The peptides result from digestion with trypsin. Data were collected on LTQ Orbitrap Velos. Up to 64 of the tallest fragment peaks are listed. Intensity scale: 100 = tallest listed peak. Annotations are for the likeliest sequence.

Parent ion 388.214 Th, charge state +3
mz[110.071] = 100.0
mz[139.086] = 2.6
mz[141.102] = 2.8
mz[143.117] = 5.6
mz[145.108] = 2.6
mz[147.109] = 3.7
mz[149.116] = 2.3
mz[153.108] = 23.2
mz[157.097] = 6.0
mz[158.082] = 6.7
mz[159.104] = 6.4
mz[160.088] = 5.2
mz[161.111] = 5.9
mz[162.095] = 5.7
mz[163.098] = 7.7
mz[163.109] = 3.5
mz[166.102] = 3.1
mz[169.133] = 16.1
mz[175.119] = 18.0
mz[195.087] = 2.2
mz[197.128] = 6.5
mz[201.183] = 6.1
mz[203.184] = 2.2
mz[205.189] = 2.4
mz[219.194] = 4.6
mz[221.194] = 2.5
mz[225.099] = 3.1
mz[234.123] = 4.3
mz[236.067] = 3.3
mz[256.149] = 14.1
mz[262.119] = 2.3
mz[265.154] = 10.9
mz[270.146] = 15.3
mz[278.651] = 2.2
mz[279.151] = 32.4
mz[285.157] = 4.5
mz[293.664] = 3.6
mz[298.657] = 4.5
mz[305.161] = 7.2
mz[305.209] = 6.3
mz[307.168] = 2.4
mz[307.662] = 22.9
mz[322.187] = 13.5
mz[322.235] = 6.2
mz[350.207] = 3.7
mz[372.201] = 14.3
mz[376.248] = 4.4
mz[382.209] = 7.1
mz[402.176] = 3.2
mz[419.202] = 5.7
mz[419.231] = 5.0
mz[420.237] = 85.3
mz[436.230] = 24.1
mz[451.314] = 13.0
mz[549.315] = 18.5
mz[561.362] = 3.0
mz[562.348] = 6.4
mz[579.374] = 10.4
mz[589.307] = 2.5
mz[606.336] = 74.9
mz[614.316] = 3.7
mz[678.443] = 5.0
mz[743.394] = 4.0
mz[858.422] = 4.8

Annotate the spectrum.
175.119 -> y1 | 322.187 -> y2 | 436.230 -> y3 | 549.315 -> y4 | 606.336 -> y5 | 743.394 -> y6 | 372.201 -> y6^2 | 420.237 -> b1 | 279.151 -> b2^2 | 614.316 -> b3 | 307.662 -> b3^2 | 305.161 -> y2-17 | 419.202 -> y3-17 | 589.307 -> y5-17 | 270.146 -> b2-18^2 | 298.657 -> b3-18^2 | 382.209 -> parent-18^3 | 195.087 -> internal-HG | 234.123 -> internal-NF-28 | 262.119 -> internal-NF | 285.157 -> internal-GIN | 110.071 -> H immonium

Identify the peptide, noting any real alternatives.
[iTRAQ8plex]-N[Deamidated]HGINFR
ID confidence: 99%
Could also be: nothing close